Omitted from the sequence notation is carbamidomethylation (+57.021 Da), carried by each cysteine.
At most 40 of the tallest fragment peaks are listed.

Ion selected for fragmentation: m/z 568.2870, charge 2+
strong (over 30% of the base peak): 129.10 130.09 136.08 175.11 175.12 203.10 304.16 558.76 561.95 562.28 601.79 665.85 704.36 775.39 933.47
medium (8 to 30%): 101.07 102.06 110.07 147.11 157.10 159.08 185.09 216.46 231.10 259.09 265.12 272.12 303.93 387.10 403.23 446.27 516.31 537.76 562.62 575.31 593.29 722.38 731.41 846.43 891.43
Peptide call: TTSAAEETIGR
ID confidence: strong
Elemental formula: C45H78N14O20 | Theoretical neutral mass: 1134.5517 Da | Error: +6.8 ppm | Protein: A-kinase anchor protein 9 (Akap9, Q70FJ1) | Taxon: Mus musculus | Order not fixed by the main ion series: T8-G10
Annotated peaks: 102.06 immonium E; 175.11 a2; 175.12 y1; 185.09 b2-H2O; 203.10 b2; 272.12 b3-H2O; 446.27 y4; 575.31 y5; 704.36 y6; 775.39 y7; 846.43 y8; 933.47 y9

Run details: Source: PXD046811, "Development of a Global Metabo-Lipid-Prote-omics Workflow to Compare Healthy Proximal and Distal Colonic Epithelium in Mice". The sample was taken from Mus musculus. Conditions of this sample: genotype: wild type; health: healthy. Proteins were cut into peptides with trypsin. Acquired on Q Exactive HF-X with HCD.